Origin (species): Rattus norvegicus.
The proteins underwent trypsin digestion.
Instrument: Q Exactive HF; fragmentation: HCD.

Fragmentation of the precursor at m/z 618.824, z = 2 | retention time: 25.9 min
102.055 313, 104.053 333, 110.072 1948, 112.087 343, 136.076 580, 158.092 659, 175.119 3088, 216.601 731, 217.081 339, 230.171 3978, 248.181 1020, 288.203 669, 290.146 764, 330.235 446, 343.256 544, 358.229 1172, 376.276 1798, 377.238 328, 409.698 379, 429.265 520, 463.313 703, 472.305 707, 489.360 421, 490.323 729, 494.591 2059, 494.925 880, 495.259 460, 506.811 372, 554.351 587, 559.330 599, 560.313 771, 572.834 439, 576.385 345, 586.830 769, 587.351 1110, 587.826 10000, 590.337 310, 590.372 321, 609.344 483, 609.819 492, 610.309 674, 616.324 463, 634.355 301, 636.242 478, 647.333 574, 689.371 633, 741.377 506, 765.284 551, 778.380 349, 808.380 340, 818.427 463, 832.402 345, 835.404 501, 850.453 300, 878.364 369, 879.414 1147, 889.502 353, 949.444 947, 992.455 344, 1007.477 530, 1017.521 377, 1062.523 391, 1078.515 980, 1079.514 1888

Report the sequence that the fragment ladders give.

The neutral mass calculated from the precursor m/z 618.824 and charge 2+ is 1235.633 Da.

Take water plus a proton (19.018) as the start and read the y series from the C-terminus:
y1 175.119: +156.101 = R
y2 288.203: +113.084 = L/I
y(n) 808.380: +520.177 = an open gap
y(n) 879.414: +71.034 = A
Difference between MH+ and the last y ion: 357.23 = Q with the terminal +229.16

b ladder, read from the N-terminal end, beginning with a proton (1.007):
b1 358.229: +357.222 = Q with the terminal +229.16
b2 429.265: +71.036 = A
b3 560.313: +131.048 = M
b4 647.333: +87.020 = S
b5 778.380: +131.047 = M
b6 835.404: +57.024 = G
b7 949.444: +114.040 = N
b8 1062.523: +113.079 = L/I
Gap from the last b ion to MH+ - H2O: 156.11 = R

It matches (+229.16)-QAMSMGNLR, which is 1235.632 Da by calculation. The ladders do not distinguish L from I.

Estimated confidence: very strong
Annotated peaks:
- tag ion, 230.171
- y1, 175.119
- b1, 358.229
- y8, 879.414
- b7, 949.444
- b3, 560.313
- parent-17(2+), 610.309
- y2, 288.203
- y1-17, 158.092
- b4, 647.333
- b2, 429.265
- b6, 835.404
- parent-18(2+), 609.819
- a1, 330.235
- b8, 1062.523
- b5, 778.380
- imm. R-17, 112.087
- y7, 808.380
- imm. M, 104.053